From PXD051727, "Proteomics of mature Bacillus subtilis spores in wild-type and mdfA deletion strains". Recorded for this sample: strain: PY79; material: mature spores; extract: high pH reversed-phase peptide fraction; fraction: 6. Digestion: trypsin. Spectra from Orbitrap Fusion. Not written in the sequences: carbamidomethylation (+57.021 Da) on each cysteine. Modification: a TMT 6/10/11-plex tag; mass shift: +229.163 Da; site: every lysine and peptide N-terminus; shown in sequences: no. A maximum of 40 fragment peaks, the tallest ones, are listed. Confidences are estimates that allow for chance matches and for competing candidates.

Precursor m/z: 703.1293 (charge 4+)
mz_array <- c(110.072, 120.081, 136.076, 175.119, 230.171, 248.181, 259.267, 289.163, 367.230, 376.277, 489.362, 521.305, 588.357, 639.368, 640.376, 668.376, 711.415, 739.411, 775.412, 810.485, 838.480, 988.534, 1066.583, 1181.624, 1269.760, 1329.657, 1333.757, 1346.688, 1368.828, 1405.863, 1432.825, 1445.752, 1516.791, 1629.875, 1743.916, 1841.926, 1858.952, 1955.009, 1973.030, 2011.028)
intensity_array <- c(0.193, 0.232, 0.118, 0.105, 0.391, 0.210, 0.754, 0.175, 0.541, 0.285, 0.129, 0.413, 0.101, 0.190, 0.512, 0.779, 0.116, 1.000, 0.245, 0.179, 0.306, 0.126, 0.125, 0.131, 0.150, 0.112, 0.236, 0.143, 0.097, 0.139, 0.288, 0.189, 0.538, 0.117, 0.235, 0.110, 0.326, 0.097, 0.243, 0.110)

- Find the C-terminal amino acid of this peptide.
  Arginine (R).

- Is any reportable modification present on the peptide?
  Yes, the peptide carries deamidation on N8.

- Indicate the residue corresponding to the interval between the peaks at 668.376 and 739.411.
  The interval measures 71.035 and matches alanine (A), residue mass 71.037.

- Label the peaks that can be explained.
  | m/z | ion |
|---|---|
| 175.119 | y1 |
| 289.163 | y2 |
| 775.412 | y6 |
| 988.534 | y8 |
| 1346.688 | y11 |
| 1445.752 | y12 |
| 1516.791 | y13 |
| 1629.875 | y14 |
| 1743.916 | y15 |
| 1858.952 | y16 |
| 367.230 | b1 |
| 521.305 | b3 |
| 668.376 | b4 |
| 739.411 | b5 |
| 838.480 | b6 |
| 1066.583 | b8 |
| 1329.657 | y11-17 |
| 1841.926 | y16-17 |
| 1955.009 | y17-17 |
| 640.376 | a4 |
| 711.415 | a5 |
| 810.485 | a6 |
| 110.072 | Imm-H |
| 120.081 | Imm-F |
| 230.171 | tag ion |

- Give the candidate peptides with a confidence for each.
  1) HPGFAVLN[Deamidated]NIAVTQEGRPLFENR	probable, 90%
2) HPGFAVLNN[Deamidated]IAVTQEGRPLFENR	outside chance, 10%
The site of the modification is ambiguous.